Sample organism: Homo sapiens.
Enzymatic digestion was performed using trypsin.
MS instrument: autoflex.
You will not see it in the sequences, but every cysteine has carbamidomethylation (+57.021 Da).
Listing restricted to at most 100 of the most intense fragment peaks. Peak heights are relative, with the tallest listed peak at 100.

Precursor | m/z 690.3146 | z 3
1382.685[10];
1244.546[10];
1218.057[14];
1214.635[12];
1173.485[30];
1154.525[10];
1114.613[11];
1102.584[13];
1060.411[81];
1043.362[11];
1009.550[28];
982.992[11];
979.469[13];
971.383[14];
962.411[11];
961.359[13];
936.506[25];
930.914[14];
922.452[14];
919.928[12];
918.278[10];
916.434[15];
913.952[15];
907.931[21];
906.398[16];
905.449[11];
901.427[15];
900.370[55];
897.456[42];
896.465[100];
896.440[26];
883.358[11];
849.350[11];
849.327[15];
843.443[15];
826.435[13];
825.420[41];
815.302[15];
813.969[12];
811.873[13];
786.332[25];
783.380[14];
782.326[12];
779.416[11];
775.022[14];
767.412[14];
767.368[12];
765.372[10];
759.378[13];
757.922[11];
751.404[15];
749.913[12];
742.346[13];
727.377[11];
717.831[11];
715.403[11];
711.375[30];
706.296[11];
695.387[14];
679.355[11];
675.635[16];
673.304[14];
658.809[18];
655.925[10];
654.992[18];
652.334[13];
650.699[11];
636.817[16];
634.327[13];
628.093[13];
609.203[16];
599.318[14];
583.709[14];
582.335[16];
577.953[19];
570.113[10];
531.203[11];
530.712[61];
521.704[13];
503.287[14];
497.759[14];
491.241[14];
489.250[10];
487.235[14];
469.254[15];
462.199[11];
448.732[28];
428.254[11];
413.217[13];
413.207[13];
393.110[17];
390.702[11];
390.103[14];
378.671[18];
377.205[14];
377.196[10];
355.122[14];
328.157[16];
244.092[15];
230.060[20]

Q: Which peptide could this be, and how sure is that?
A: FHLALENAICNDYMTEK
Confidence in the match: 0.99

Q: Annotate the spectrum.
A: 377.205: y3 | 413.217: b7++ | 448.732: b8++ | 469.254: b4 | 521.704: y8-H2O++ | 530.712: y8++ | 582.335: b5 | 711.375: b6 | 786.332: y6 | 825.420: b7 | 883.358: y7-NH3 | 896.465: b8 | 900.370: y7 | 1009.550: b9 | 1043.362: y8-NH3 | 1060.411: y8 | 1173.485: y9 | 1244.546: y10

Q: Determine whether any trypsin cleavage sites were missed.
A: Missed cleavages: none.